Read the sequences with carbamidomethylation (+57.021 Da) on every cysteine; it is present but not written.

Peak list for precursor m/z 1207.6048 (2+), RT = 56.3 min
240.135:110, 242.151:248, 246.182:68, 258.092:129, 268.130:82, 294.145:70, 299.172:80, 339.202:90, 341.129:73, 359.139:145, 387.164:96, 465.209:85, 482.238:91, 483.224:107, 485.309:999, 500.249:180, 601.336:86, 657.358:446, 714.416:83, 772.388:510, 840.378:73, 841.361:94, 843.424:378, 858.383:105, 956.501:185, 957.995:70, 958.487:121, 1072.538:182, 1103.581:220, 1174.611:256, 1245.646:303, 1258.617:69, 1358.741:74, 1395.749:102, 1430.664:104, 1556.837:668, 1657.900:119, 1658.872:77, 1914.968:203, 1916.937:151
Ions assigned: 246.18 = y2 | 485.31 = y5 | 657.36 = y7 | 772.39 = y8 | 843.42 = y9 | 956.50 = y10 | 1103.58 = y11 | 1174.61 = y12 | 1245.65 = y13 | 1358.74 = y14 | 1556.84 = y16 | 1657.90 = y17 | 1914.97 = y19 | 958.00 = y19++ | 242.15 = b2 | 299.17 = b3 | 500.25 = b5 | 858.38 = b8 | 482.24 = b5-H2O | 483.22 = b5-NH3 | 840.38 = b8-H2O | 841.36 = b8-NH3 | 240.14 = int PAA | 258.09 = int PC | 339.20 = int PAAV | 341.13 = int PCT-H2O | 359.14 = int PCT | 387.16 = int QGSN | 601.34 = int PTLAAF
Top candidate: IQGSNPCTPTLAAFLAN(deam)GDPAAVK
Reliability: almost certain
PTMs: deamidation on N17; Precursor mass error: +0.1 ppm; Explained intensity: 85%; Bonds covered: 15 of 23; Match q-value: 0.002

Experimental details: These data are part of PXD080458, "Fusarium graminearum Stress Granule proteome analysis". Taxon: Fusarium graminearum. Experimental condition: extract: stress granule-enriched fraction. Digestion: trypsin. Acquisition instrument: Q Exactive.